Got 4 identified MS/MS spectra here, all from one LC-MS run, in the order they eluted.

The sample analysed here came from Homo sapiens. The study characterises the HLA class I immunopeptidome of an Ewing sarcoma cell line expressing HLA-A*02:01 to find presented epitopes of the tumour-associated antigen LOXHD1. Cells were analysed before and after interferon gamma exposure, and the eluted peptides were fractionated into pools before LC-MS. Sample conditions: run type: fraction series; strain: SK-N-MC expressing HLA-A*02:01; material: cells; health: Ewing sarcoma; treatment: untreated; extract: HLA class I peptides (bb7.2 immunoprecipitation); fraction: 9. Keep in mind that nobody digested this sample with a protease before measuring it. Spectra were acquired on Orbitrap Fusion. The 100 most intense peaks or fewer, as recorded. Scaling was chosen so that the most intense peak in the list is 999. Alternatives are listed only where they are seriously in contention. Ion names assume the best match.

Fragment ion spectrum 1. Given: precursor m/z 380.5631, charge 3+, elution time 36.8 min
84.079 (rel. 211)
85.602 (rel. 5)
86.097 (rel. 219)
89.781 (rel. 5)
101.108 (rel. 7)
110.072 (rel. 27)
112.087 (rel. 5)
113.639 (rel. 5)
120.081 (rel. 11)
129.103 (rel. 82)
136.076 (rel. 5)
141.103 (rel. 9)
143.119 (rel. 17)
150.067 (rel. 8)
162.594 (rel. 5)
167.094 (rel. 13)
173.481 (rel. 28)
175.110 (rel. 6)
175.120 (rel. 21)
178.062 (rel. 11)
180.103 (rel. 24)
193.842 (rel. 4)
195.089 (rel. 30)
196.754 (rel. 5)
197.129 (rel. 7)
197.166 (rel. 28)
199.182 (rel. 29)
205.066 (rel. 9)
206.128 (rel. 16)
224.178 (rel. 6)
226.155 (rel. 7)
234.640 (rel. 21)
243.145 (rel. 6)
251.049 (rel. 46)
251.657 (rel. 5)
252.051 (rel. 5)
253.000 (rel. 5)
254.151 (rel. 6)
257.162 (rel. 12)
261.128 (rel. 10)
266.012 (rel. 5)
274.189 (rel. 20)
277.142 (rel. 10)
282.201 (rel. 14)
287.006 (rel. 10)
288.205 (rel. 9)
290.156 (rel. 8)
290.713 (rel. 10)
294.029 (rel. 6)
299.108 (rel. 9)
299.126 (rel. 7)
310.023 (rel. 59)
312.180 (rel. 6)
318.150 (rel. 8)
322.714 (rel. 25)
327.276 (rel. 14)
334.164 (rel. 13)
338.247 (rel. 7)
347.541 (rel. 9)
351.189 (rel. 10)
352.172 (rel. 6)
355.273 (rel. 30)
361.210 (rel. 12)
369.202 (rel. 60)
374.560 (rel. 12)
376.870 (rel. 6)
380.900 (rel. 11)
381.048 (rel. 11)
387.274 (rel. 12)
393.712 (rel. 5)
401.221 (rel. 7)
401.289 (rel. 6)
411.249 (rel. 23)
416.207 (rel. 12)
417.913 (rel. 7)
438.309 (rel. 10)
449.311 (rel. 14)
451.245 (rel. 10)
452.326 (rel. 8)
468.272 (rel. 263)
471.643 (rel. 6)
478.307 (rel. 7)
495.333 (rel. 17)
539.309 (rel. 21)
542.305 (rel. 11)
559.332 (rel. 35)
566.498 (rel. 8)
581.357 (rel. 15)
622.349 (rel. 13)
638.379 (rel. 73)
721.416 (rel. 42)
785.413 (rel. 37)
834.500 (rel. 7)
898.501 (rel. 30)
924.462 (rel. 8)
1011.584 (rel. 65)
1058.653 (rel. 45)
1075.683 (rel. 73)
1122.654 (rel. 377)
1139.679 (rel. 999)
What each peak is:
mz,ion
86.097,immonium L/I
101.108,a1+
110.072,immonium H
112.087,immonium R-NH3
206.128,y3++
224.178,b2-H2O+
234.640,y4++
243.145,b4-NH3++
251.657,b4++
257.162,y2-NH3+
274.189,y2+
318.150,internal IM[+15.9949]G
327.276,a3+
338.247,b3-NH3+
351.189,internal GHR
355.273,b3+
374.560,precursor-H2O+++
411.249,y3+
438.309,b4-CH4SO+
451.245,y4-NH3+
468.272,y4+
495.333,b5-CH4SO+
542.305,b5-NH3+
559.332,b5+
581.357,y5+
638.379,y6+
721.416,y7-CH4SO+
785.413,y7+
834.500,y8-CH4SO+
898.501,y8+
1011.584,y9+
1139.679,precursor+
Best candidate: KLIM[+15.9949]GIGHRV 0.99

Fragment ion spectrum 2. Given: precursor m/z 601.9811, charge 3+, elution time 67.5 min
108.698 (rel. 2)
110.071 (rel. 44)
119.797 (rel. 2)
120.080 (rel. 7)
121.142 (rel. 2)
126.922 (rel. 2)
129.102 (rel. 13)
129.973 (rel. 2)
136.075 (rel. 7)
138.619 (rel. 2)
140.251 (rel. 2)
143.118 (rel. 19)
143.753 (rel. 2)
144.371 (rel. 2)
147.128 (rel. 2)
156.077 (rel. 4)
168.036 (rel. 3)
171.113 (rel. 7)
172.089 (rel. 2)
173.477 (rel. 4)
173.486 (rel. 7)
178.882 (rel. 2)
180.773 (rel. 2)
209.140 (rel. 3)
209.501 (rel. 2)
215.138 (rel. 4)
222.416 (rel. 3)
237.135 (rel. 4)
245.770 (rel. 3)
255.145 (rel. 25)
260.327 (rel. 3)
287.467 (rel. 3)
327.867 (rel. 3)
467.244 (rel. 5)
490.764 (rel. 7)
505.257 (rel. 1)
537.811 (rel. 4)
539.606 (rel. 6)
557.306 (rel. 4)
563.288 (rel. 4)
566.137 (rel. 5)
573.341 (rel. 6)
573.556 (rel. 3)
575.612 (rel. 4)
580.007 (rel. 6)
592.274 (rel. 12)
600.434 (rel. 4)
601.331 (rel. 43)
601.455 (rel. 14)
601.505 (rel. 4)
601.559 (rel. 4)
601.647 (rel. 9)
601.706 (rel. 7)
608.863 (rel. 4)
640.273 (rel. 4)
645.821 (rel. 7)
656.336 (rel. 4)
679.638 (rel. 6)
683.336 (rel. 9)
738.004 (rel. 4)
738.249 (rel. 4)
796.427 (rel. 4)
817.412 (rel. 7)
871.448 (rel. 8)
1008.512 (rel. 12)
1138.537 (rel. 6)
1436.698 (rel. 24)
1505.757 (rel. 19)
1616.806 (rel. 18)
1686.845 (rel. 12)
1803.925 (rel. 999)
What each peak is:
mz,ion
110.071,immonium H
143.118,a2+
171.113,b2+
237.135,y2-H2O+
255.145,y2+
467.244,y8++
645.821,y11++
683.336,y6+
796.427,y7+
817.412,y14++
871.448,b8+
1008.512,b9+
1436.698,b13+
1505.757,y13+
1616.806,y14-NH3+
1686.845,b15+
1803.925,precursor+
Best candidate: GLQSKIEDHLDEAIHV 0.90

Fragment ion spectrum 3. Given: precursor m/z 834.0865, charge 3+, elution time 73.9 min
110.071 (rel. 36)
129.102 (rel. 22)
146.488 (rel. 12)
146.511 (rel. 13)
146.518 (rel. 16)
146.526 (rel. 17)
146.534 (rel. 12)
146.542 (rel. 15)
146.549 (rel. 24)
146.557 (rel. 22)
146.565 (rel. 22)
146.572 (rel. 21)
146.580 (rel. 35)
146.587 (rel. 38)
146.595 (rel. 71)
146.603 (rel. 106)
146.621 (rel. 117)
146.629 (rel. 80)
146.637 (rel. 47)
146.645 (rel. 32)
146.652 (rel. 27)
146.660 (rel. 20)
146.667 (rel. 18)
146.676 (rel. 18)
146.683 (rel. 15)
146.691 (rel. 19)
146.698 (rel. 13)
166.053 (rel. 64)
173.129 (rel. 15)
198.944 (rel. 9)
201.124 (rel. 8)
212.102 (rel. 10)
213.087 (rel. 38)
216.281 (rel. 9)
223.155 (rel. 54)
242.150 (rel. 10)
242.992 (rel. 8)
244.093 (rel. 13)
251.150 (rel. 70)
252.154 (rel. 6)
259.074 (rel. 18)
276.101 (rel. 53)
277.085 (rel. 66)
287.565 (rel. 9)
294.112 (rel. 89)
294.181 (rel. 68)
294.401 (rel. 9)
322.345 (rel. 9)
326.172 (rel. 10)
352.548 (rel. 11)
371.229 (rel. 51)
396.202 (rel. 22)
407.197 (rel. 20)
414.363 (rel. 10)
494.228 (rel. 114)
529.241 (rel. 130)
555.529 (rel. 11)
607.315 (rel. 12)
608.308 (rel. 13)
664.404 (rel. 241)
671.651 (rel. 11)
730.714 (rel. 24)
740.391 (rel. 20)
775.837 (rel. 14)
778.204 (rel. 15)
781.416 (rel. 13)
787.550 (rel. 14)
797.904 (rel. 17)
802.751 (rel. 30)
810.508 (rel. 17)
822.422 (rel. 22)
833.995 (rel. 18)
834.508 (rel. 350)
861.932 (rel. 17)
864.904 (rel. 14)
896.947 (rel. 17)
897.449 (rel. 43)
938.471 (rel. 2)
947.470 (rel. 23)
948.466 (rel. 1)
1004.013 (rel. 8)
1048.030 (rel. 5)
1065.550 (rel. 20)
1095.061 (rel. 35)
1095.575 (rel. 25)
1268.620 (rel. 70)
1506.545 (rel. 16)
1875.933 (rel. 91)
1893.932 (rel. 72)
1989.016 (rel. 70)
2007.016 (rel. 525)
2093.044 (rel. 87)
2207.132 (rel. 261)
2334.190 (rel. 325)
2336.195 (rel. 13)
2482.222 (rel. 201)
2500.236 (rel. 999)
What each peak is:
mz,ion
110.071,immonium H
166.053,y1+
223.155,a2+
251.150,b2+
252.154,b2+ iso1
276.101,y2-H2O+
277.085,y2-NH3+
294.112,y2+
326.172,internal PLD
396.202,b3-H2O+
407.197,y3+
494.228,y4+
529.241,b4+
607.315,y5+
896.947,b16++
938.471,b17-H2O++
947.470,b17++
1004.013,b18++
1095.061,b20-H2O++
1268.620,b11+
1875.933,b17-H2O+
1893.932,b17+
1989.016,b18-H2O+
2007.016,b18+
2207.132,b20+
2500.236,precursor+
Best candidate: HLYDPKLGTDQPLDQATISLQM[+15.9949] 0.90

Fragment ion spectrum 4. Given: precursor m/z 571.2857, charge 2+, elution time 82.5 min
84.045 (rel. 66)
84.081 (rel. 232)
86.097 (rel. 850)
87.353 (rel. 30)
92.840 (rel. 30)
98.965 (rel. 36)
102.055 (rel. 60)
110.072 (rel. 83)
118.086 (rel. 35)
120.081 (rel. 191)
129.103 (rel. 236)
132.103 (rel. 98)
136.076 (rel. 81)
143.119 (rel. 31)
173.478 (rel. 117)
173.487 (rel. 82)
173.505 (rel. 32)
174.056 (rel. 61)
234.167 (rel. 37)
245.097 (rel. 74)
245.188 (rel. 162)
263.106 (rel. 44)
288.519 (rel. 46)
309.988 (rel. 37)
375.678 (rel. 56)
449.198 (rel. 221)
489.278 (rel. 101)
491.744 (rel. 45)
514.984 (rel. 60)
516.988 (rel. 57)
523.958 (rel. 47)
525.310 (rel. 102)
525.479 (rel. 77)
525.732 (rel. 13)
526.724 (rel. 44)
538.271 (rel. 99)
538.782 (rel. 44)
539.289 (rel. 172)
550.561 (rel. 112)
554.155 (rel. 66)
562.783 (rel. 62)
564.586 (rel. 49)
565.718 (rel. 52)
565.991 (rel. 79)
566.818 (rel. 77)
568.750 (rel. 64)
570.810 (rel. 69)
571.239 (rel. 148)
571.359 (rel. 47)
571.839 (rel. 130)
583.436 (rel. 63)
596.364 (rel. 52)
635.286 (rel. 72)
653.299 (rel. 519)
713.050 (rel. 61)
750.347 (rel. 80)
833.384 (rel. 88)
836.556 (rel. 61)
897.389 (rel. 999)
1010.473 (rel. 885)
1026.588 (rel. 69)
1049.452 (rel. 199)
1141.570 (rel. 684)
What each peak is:
mz,ion
84.081,immonium K-NH3
86.097,immonium L/I
120.081,immonium F
132.103,y1+
245.097,internal PM[+15.9949]
245.188,y2+
263.106,internal FD
375.678,b6++
449.198,b7++
489.278,y4+
538.271,b4+
539.289,precursor-CH4SO++
635.286,b5-H2O+
653.299,b5+
750.347,b6+
833.384,b7-CH4SO+
897.389,b7+
1010.473,b8+
1141.570,precursor+
Best candidate: KFFDDPM[+15.9949]LL 0.98